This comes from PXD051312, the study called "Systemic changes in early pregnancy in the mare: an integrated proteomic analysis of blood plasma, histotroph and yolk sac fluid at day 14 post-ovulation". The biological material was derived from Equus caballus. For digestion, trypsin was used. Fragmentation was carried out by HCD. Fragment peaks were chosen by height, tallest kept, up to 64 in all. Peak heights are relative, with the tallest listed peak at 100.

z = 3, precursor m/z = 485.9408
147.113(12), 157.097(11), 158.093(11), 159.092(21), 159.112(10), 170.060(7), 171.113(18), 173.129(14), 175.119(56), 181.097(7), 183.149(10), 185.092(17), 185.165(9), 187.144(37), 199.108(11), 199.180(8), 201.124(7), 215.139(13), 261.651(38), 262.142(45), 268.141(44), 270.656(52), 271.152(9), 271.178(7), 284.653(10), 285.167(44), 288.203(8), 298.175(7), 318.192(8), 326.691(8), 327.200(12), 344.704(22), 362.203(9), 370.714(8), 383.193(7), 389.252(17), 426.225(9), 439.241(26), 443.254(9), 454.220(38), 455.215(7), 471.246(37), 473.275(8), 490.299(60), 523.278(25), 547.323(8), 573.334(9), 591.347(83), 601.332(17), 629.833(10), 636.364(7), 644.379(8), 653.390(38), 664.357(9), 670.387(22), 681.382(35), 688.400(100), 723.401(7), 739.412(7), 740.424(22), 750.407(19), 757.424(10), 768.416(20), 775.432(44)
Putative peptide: QRWPLSPTTTLR 99%
Mods: none | Molecular formula: C65H106N20O18 | Share of listed intensity explained: 71% | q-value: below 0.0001 | Taxon: Equus caballus | Observed mass: 1454.801 Da | Order not fixed by the main ion series: Q1-R2
Peak identities:
147.113(12) "?", 157.097(11) "int SP-CO", 158.093(11) "y1-NH3", 159.092(21) "immonium W", 159.112(10) "?", 170.060(7) "?", 171.113(18) "int PT-CO", 173.129(14) "int LS-CO", 175.119(56) "y1", 181.097(7) "int PT-H2O", 183.149(10) "?", 185.092(17) "int SP", 185.165(9) "?", 187.144(37) "int TL-CO", 199.108(11) "int PT", 199.180(8) "?", 201.124(7) "int LS", 215.139(13) "int TL", 261.651(38) "?", 262.142(45) "?", 268.141(44) "b2-NH3", 270.656(52) "?", 271.152(9) "?", 271.178(7) "y2-NH3", 284.653(10) "b4^2+", 285.167(44) "b2", 288.203(8) "y2", 298.175(7) "int PLS", 318.192(8) "?", 326.691(8) "?", 327.200(12) "?", 344.704(22) "y6^2+", 362.203(9) "?", 370.714(8) "?", 383.193(7) "?", 389.252(17) "y3", 426.225(9) "?", 439.241(26) "?", 443.254(9) "a3", 454.220(38) "b3-NH3", 455.215(7) "?", 471.246(37) "b3", 473.275(8) "y4-NH3", 490.299(60) "y4", 523.278(25) "?", 547.323(8) "?", 573.334(9) "y5-H2O", 591.347(83) "y5", 601.332(17) "?", 629.833(10) "?", 636.364(7) "?", 644.379(8) "?", 653.390(38) "a5", 664.357(9) "b5-NH3", 670.387(22) "y6-H2O", 681.382(35) "b5", 688.400(100) "y6", 723.401(7) "?", 739.412(7) "?", 740.424(22) "a6", 750.407(19) "b6-H2O", 757.424(10) "y7-H2O", 768.416(20) "b6", 775.432(44) "y7"